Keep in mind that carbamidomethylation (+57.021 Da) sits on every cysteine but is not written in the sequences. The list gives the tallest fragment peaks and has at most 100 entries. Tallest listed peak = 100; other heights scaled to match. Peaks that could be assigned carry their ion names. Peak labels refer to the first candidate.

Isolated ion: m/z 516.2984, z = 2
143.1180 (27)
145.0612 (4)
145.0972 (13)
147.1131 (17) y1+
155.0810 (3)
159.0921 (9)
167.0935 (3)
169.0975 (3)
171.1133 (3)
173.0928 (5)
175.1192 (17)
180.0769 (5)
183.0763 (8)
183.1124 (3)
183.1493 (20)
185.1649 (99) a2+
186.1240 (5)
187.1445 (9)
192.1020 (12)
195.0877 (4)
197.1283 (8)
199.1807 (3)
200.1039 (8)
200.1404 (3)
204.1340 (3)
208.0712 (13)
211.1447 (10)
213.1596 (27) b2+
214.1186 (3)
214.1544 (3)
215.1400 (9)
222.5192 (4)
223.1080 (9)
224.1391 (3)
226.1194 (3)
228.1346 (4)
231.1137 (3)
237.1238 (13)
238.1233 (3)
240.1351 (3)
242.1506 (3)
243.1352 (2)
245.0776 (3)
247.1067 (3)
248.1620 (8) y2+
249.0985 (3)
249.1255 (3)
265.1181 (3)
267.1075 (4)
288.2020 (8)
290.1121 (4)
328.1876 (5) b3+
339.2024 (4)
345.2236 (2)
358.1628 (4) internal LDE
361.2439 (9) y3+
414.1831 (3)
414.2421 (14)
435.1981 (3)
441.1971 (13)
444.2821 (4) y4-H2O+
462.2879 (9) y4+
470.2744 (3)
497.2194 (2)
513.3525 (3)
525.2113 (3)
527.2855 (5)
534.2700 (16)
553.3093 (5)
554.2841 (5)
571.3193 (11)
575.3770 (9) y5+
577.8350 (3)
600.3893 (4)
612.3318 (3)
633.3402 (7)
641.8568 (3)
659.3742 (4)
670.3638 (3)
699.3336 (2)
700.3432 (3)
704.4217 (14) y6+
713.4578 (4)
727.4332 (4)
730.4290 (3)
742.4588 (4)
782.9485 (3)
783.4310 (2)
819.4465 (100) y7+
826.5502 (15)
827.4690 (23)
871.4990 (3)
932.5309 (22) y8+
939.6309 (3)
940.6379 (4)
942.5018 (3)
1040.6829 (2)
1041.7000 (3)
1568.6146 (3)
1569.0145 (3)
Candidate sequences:
1. VLDELTLTK	good
Calculated mass: 1030.5910 Da | Error: -8.5 ppm

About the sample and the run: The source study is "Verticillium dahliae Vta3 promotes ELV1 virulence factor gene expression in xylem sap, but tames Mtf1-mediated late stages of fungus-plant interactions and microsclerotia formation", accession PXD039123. Organism of origin: Verticillium dahliae JR2. The protease here was trypsin. Instrument: Q Exactive HF. Charge deconvolution was applied to those fragments whose charge was readable.